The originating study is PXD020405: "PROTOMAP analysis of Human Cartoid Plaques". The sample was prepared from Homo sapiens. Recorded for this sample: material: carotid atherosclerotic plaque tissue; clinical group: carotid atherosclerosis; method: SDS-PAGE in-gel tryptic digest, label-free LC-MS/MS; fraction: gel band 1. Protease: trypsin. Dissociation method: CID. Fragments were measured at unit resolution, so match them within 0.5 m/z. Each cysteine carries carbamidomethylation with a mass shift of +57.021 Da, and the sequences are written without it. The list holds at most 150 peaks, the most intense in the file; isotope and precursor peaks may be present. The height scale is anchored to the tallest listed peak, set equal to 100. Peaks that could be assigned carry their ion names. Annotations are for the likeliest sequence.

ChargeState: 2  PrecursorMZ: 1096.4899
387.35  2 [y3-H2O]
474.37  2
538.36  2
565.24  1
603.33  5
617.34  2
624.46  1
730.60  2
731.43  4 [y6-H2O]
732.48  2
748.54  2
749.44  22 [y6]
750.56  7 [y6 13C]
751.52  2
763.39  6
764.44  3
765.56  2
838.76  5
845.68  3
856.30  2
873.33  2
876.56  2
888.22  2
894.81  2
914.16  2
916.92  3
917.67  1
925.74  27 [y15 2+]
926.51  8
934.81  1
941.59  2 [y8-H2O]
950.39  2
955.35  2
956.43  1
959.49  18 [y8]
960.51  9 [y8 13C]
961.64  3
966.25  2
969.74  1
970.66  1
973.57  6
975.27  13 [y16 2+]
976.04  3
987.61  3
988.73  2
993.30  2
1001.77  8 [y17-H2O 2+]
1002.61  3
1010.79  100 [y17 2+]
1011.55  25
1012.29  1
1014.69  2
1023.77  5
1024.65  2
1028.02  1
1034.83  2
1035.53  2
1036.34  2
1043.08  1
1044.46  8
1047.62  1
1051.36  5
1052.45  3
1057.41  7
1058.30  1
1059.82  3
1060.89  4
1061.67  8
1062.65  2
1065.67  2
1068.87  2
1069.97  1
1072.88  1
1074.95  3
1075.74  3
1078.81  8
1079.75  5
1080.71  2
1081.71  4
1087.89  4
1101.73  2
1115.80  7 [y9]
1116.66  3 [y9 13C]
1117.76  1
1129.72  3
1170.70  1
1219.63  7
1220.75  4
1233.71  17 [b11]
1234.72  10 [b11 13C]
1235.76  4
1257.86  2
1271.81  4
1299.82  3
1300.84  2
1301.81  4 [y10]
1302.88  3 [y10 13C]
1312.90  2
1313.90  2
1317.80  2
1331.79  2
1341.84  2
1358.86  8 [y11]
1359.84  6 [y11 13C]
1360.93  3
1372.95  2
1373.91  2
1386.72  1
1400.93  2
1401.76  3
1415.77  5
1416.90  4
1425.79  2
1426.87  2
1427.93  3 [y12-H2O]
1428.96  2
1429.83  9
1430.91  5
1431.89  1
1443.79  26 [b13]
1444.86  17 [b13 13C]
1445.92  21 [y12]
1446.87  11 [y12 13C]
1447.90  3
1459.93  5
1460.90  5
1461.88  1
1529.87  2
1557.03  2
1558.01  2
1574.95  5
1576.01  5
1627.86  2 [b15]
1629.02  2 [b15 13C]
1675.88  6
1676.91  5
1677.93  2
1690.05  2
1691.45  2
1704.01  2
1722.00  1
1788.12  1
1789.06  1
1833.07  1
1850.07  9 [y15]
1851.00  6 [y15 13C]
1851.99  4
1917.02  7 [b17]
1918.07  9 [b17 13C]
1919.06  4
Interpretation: GDAVCTE[Methyl]SGWRPLPSCEEK (75%); or anything else (25%)